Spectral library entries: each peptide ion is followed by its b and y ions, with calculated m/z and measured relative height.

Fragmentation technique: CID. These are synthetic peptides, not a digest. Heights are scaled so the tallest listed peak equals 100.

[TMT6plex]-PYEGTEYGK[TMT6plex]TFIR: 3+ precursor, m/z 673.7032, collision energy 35
435.2714 3 y3
447.2921 3 y5^2+
475.8029 6 y6^2+
490.2863 11 b2
536.3191 9 y4
557.3345 100 y7^2+
619.3289 43 b3
621.8558 20 y8^2+
700.8904 71 y10^2+
742.3953 20 b9^2+
765.4117 17 y11^2+
777.3980 9 b5
792.9191 23 b10^2+
846.9434 17 y12^2+
866.4534 54 b11^2+
906.4406 40 b6
922.9954 57 b12^2+
950.5984 3 y6
1069.5039 3 b7
1113.6617 6 y7

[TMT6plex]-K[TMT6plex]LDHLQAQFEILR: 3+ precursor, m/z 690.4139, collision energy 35
288.2030 1 y2
294.2177 3 b1^2+
350.7597 3 b2^2+
401.2871 5 y3
408.2732 100 b3^2+
476.8026 29 b4^2+
502.7798 1 y8^2+
530.3297 3 y4
533.3447 17 b5^2+
559.3218 29 y9^2+
587.4281 4 b1
597.3740 22 b6^2+
627.8513 9 y10^2+
632.8925 18 b7^2+
677.3981 8 y5
696.9218 6 b8^2+
700.5121 3 b2
741.9068 7 y12^2+
770.4560 6 b9^2+
805.4567 6 y6
815.5391 11 b3
834.9773 23 b10^2+
876.4938 14 y7
891.5193 9 b11^2+
948.0614 19 b12^2+
952.5980 4 b4
1004.5524 18 y8
1117.6365 16 y9
1254.6953 30 y10

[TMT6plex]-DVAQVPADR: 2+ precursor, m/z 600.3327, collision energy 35
175.1190 18 y1
229.6215 10 y4^2+
290.1459 2 y2
345.1971 48 b1
361.1830 1 y3
444.2656 23 b2
458.2358 32 y4
515.3027 23 b3
557.3042 14 y5
643.3613 89 b4
685.3628 9 y6
742.4297 100 b5
756.3999 33 y7
839.4824 1 b6
855.4683 42 y8
910.5195 6 b7
1025.5465 57 b8

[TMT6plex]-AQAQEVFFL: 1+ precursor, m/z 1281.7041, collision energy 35
429.2659 7 b2
500.3030 7 b3
628.3616 18 b4
757.4042 62 b5
856.4726 86 b6
1003.5410 100 b7
1150.6094 88 b8

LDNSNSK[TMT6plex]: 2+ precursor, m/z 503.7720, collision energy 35
229.1183 11 b2
332.6950 4 y4^2+
343.1612 17 b3
376.2757 91 y1
389.7165 60 y5^2+
430.1932 55 b4
447.2299 25 y6^2+
463.3078 100 y2
544.2361 36 b5
577.3507 70 y3
631.2682 32 b6
664.3827 32 y4
778.4257 15 y5
893.4526 4 y6

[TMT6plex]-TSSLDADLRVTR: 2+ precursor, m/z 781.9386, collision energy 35
331.2179 2 b1
375.2350 2 y3
415.7458 1 y7^2+
418.2499 2 b2
505.2820 5 b3
531.3362 1 y4
594.8247 2 b9^2+
616.8333 2 y11^2+
618.3660 4 b4
644.4202 86 y5
694.8828 14 b11^2+
733.3929 100 b5
804.4301 4 b6
830.4843 59 y7
919.4570 98 b7
945.5112 2 y8
1032.5410 2 b8
1058.5953 2 y9
1145.6273 2 y10
1188.6422 3 b9
1232.6593 3 y11
1287.7106 1 b10
1388.7583 6 b11

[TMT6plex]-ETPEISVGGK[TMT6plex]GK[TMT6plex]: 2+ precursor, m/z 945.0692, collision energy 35
359.2128 11 b1
376.2757 3 y1
433.2972 7 y2
460.2605 21 b2
502.3369 2 y6^2+
545.8528 3 y7^2+
602.3949 9 y8^2+
666.9162 2 y9^2+
686.3558 27 b4
715.4426 36 y10^2+
728.9242 4 b10^2+
757.4349 100 b11^2+
765.9664 31 y11^2+
790.5551 5 y3
799.4399 20 b5
847.5765 9 y4
886.4719 12 b6
904.5980 39 y5
985.5403 10 b7
1003.6664 11 y6
1042.5618 5 b8
1090.6985 32 y7
1099.5833 3 b9
1203.7825 14 y8
1332.8251 1 y9
1429.8779 38 y10
1456.8412 4 b10
1513.8627 3 b11
1530.9255 13 y11

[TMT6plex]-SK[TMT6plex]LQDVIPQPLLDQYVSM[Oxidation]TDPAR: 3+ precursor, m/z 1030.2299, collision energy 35
343.2088 16 y3
458.2358 4 y4
515.8185 71 b5^2+
559.2834 9 y5
565.3527 38 b6^2+
621.8947 91 b7^2+
670.4211 7 b8^2+
674.4601 2 b2
706.3188 4 y6
734.4504 24 b9^2+
782.9768 2 b10^2+
787.5442 7 b3
793.3509 27 y7
811.3981 33 y14^2+
839.5188 18 b11^2+
875.4274 2 y15^2+
892.4193 18 y8
896.0609 11 b12^2+
915.6028 9 b4
923.9538 56 y16^2+
953.5743 24 b13^2+
980.4958 16 y17^2+
1017.6036 4 b14^2+
1055.4827 9 y9
1099.1353 11 b15^2+
1129.6981 16 b6
1148.6694 9 b16^2+
1151.5729 4 y20^2+
1183.5413 13 y10
1192.1855 2 b17^2+
1242.7822 100 b7
1265.7032 4 b18^2+
1298.5681 20 y11
1339.8350 2 b8
1373.7405 27 b20^2+
1411.6522 16 y12
1422.2668 4 b21^2+
1457.7854 4 b22^2+
1467.8936 27 b9
1524.7363 2 y13
1621.7891 36 y14
1846.9004 42 y16

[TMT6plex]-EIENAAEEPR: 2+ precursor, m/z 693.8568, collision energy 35
272.1717 77 y2
359.2128 21 b1
401.2143 12 y3
458.2120 1 y8^2+
472.2969 11 b2
530.2569 3 y4
601.3395 31 b3
672.3311 38 y6
715.3824 14 b4
786.4195 43 b5
857.4566 23 b6
915.4166 17 y8
986.4992 53 b7
1028.5007 21 y9
1115.5417 100 b8
1212.5946 6 b9